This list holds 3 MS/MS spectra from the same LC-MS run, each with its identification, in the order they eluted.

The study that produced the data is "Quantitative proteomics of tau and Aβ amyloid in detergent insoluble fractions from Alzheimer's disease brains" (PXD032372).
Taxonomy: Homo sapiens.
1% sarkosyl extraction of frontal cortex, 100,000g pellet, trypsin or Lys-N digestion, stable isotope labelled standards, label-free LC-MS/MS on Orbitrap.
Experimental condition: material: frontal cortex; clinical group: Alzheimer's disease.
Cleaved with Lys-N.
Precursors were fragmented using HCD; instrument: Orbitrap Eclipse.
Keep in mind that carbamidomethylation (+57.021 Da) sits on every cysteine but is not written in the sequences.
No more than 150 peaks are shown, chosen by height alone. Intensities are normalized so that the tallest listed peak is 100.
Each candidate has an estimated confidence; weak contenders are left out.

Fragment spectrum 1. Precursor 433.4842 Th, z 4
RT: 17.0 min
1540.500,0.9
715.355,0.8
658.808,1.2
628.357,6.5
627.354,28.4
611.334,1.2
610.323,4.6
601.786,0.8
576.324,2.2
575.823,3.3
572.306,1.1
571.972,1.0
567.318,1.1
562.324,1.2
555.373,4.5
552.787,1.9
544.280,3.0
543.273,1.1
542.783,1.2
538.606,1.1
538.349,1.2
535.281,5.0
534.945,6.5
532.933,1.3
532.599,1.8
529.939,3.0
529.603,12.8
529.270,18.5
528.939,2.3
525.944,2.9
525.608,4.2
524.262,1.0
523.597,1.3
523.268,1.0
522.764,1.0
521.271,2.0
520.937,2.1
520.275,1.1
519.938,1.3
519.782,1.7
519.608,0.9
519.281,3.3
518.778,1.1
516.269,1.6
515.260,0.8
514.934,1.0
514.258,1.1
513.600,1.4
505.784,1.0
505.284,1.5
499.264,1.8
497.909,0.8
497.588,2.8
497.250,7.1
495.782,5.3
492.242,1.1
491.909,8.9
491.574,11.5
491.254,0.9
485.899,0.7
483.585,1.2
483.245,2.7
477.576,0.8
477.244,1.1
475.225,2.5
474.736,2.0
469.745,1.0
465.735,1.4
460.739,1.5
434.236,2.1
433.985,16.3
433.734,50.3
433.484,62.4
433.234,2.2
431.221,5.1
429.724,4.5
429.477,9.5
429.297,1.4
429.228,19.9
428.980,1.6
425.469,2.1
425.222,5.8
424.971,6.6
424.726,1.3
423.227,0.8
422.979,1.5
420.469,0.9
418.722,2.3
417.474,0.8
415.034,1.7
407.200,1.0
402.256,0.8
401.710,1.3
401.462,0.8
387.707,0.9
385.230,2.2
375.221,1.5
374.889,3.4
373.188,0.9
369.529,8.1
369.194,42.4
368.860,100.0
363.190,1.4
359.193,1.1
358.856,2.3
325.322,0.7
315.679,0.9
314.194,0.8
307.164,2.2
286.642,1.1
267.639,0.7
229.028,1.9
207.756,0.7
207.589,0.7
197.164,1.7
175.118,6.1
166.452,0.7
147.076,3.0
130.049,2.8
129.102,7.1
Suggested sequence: KLGGRDSRSGSPMARR
Estimated probability: 90%
Explained peaks:
* 175.12 = y1
* 307.16 = y5-17(2+)
* 314.19 = y2-17
* 315.68 = y5(2+)
* 368.86 = y10(3+)
* 369.19 = y10(3+) iso1
* 369.53 = y10(3+) iso2
* 373.19 = y14(4+)
* 385.23 = y3-17
* 387.71 = y7(2+)
* 401.46 = y15(4+)
* 401.71 = y15(4+) iso1
* 402.26 = y3
* 407.20 = y11(3+)
* 428.98 = precursor-18(4+)
* 429.23 = precursor-17(4+)
* 429.48 = precursor-17(4+) iso1
* 429.72 = precursor-17(4+) iso2
* 431.22 = y8(2+)
* 433.48 = precursor(4+)
* 433.73 = precursor(4+) iso1
* 433.99 = precursor(4+) iso2
* 434.24 = precursor(4+) iso3
* 497.25 = y14(3+)
* 497.59 = y14(3+) iso1
* 499.26 = b10-17(2+)
* 516.27 = y4-17
* 519.61 = b15(3+)
* 519.94 = b15(3+) iso1
* 520.28 = b15(3+) iso2
* 534.95 = y15(3+)
* 535.28 = y15(3+) iso1
* 552.79 = y10(2+)
* 601.79 = y11-17(2+)
* 610.32 = b6-17
* 627.35 = b6
* 628.36 = b6 iso1

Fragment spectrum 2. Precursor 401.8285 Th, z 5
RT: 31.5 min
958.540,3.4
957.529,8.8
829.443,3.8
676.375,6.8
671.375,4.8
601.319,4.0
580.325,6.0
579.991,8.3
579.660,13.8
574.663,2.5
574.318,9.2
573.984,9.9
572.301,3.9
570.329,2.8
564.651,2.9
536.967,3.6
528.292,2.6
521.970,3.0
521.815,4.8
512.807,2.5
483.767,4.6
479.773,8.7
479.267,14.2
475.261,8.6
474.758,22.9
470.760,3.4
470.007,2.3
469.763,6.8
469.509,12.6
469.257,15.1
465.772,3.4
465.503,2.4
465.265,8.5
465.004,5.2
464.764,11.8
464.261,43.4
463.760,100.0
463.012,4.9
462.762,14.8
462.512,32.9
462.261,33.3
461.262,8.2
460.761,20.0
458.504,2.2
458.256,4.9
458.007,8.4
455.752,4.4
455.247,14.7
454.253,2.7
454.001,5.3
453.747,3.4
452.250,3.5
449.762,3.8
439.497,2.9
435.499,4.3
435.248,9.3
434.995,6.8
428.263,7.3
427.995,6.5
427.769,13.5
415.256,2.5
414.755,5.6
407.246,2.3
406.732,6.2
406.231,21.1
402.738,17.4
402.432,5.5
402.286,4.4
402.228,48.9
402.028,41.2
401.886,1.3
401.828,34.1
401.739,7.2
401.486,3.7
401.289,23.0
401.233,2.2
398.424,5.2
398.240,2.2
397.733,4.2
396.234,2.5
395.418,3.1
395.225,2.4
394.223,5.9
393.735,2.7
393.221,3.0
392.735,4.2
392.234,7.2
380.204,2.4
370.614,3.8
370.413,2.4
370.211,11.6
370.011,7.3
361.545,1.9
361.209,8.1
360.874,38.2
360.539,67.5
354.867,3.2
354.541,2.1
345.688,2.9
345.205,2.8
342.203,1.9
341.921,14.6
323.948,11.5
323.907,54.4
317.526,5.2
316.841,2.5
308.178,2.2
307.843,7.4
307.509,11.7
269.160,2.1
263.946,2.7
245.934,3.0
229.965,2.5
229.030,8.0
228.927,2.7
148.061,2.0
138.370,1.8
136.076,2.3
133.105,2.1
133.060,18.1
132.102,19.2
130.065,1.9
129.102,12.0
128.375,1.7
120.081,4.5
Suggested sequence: KRRQLEDERRQLQHL
Estimated probability: 90%
Explained peaks:
* 132.10 = y1
* 133.11 = y1 iso1
* 269.16 = y2
* 317.53 = y7(3+)
* 360.54 = y8(3+)
* 360.87 = y8(3+) iso1
* 361.21 = y8(3+) iso2
* 361.55 = y8(3+) iso3
* 397.73 = y6(2+)
* 398.42 = precursor-17(5+)
* 401.83 = precursor(5+)
* 402.03 = precursor(5+) iso1
* 402.23 = precursor(5+) iso2
* 402.43 = precursor(5+) iso3
* 455.25 = b7-17(2+)
* 455.75 = b7-17(2+) iso1
* 463.76 = b7(2+)
* 464.26 = b7(2+) iso1
* 464.76 = b7(2+) iso2
* 465.27 = b7(2+) iso3
* 536.97 = b12(3+)
* 579.66 = b13(3+)
* 579.99 = b13(3+) iso1
* 580.33 = b13(3+) iso2

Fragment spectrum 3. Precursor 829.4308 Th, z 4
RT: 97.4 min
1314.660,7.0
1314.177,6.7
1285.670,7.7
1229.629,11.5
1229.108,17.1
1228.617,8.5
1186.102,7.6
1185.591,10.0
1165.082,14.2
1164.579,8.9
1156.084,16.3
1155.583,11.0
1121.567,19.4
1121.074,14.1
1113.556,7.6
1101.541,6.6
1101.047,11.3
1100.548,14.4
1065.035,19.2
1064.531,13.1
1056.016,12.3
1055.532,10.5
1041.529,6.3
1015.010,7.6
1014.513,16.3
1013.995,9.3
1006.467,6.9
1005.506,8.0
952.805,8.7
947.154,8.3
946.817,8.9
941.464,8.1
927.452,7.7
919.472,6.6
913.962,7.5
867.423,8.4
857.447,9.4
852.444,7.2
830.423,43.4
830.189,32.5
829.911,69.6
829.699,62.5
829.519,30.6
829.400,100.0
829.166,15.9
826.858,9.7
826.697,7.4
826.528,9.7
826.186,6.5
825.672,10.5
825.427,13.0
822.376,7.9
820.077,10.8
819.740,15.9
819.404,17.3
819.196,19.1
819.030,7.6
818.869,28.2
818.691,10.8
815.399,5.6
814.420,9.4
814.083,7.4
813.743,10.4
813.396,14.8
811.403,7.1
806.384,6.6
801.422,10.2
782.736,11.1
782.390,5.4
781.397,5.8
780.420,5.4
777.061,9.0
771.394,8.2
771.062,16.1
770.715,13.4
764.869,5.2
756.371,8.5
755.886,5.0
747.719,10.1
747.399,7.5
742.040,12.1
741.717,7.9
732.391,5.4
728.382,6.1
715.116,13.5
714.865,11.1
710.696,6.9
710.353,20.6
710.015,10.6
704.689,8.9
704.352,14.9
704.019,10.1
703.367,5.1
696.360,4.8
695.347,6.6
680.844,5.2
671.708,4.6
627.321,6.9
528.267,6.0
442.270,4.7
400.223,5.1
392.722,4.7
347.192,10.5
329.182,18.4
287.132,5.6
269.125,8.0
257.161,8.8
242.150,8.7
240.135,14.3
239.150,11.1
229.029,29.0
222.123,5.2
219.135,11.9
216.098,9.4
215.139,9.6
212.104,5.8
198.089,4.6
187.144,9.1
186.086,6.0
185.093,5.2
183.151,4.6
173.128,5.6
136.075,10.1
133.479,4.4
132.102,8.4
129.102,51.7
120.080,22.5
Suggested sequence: KQPGSGKNTMGDLSRTPAAETLSQLGQTLQSL
Estimated probability: 90%
Explained peaks:
* 120.08 = b2-18(2+)
* 132.10 = y1
* 219.14 = y2
* 239.15 = b2-18
* 240.14 = b2-17
* 257.16 = b2
* 329.18 = y3-18
* 347.19 = y3
* 442.27 = y4-18
* 710.02 = b21(3+)
* 710.35 = b21(3+) iso1
* 728.38 = y7-18
* 747.72 = b22(3+)
* 819.40 = b24(3+)
* 819.74 = b24(3+) iso1
* 820.08 = b24(3+) iso2
* 913.96 = b18(2+)
* 1005.51 = b20-17(2+)
* 1014.00 = b20(2+)
* 1055.53 = b21-18(2+)
* 1056.02 = b21-17(2+)
* 1064.53 = b21(2+)
* 1065.04 = b21(2+) iso1
* 1121.07 = b22(2+)
* 1121.57 = b22(2+) iso1
* 1155.58 = b23-18(2+)
* 1156.08 = b23-18(2+) iso1
* 1164.58 = b23(2+)
* 1165.08 = b23(2+) iso1
* 1228.62 = b24(2+)
* 1229.11 = b24(2+) iso1
* 1314.66 = b13